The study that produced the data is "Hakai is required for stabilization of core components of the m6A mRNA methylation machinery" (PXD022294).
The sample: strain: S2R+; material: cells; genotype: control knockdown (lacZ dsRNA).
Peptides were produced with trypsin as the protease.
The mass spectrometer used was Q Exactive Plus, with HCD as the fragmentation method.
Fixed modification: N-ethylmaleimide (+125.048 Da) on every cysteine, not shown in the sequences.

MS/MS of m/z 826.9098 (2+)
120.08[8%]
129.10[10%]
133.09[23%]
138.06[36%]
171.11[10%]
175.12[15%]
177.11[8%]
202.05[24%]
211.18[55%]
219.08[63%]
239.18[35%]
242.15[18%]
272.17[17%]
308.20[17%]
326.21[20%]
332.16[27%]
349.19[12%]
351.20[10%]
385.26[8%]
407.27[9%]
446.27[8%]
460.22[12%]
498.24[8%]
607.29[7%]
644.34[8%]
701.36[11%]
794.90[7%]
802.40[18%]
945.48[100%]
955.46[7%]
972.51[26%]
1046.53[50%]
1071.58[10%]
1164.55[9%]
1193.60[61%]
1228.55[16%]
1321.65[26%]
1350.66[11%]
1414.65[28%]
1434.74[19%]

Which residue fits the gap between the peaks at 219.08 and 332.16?
Observed difference: 113.08. Matching residue: leucine or isoleucine (L/I). Residue mass: 113.08.

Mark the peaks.
945.48 [y8], 219.08 [b2], 1193.60 [y10], 1046.53 [y9], 332.16 [b3], 1321.65 [y11], 1434.74 [y12], 242.15 [internal LQ], 175.12 [y1], 460.22 [b4], 446.27 [y4], 120.08 [immonium F], 644.34 [b6-CH4SO], 607.29 [b5]

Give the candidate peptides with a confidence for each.
- AM[Oxidation]LQFTPESWSAIR: 99%

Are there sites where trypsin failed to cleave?
None present.

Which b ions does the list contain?
b2, b3, b4 and b5.

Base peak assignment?
m/z 945.48 is due to y8, that is, the last 8 residues (PESWSAIR), charge 1+.

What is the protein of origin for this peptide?
Phosphatidylserine synthase (Pss, Q9VPD3), residues 316 to 329.